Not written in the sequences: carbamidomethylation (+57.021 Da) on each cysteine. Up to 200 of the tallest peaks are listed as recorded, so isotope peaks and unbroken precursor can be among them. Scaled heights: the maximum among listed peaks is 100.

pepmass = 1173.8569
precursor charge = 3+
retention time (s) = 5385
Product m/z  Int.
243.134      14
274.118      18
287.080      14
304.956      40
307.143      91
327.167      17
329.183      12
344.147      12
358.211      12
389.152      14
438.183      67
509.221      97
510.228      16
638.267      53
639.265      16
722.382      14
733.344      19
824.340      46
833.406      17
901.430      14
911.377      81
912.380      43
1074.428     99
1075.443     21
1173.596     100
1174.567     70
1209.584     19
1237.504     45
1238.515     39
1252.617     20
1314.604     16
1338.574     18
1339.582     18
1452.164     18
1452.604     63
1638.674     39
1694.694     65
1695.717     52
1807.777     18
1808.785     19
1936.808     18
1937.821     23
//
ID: VTGSCLDFIDEFAKELGGQNTYYSWEAMCK
P(correct): 0.90
Backbone bonds with an ion: 12 of 29; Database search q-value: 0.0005; Protein: Uncharacterized protein (DPMN_045243, A0A9D4D5V9); Species: Dreissena polymorpha; Observed mass: 3518.549 Da
Explained peaks: 1074.428 [y8] | 509.221 [y4] | 307.143 [y2] | 911.377 [y7] | 438.183 [y3] | 1694.694 [y14] | 1452.604 [y11] | 638.267 [y5] | 824.340 [y6] | 1237.504 [y9] | 912.380 [y7 13C] | 1238.515 [y9 13C] | 1937.821 [y16 13C] | 1808.785 [y15 13C] | 274.118 [internal-SW] | 1936.808 [y16] | 1807.777 [y15] | 327.167 [b4-H2O] | 510.228 [y4 13C] | 639.265 [y5 13C] | 243.134 [internal-EL] | 329.183 [internal-AKE]

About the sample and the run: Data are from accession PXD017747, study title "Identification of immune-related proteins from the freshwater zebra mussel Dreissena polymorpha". Sample from Dreissena polymorpha. Digest: trypsin. Tandem mass spectra were obtained on Q Exactive HF.